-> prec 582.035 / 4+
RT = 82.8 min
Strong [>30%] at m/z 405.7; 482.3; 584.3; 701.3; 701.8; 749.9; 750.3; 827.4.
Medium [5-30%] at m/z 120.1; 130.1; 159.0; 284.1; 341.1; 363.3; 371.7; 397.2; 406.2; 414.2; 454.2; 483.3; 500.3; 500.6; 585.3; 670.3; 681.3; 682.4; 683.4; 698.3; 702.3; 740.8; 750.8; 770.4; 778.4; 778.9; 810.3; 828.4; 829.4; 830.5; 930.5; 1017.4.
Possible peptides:
#1 GR(+14.02)GQGNWGPPGGEMTFSIPTHK [0.80]
Precursor neutral mass: 2324.111 Da
Matched peaks: 120.1 -> immonium F, 130.1 -> y1-NH3+, 159.0 -> immonium W, 284.1 -> y2+, 414.2 -> b8++, 482.3 -> y4+, 483.3 -> y4+ 13C, 500.3 -> y14+++, 584.3 -> b6+, 585.3 -> b6+ 13C, 681.3 -> y19+++, 682.4 -> y6+, 683.4 -> y6+ 13C, 698.3 -> b14++, 701.3 -> y13++, 749.9 -> y14++, 770.4 -> b7+, 778.4 -> y15++, 810.3 -> b8-NH3+, 827.4 -> b8+, 828.4 -> b8+ 13C, 829.4 -> y7+, 830.5 -> y7+ 13C, 930.5 -> y8+

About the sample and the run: The sample material stems from Homo sapiens. Proteolysis was carried out with trypsin. Mass spectrometer: Orbitrap Fusion Lumos. Fragmentation method: HCD. Fragments were measured at unit resolution, so match them within 0.5 m/z.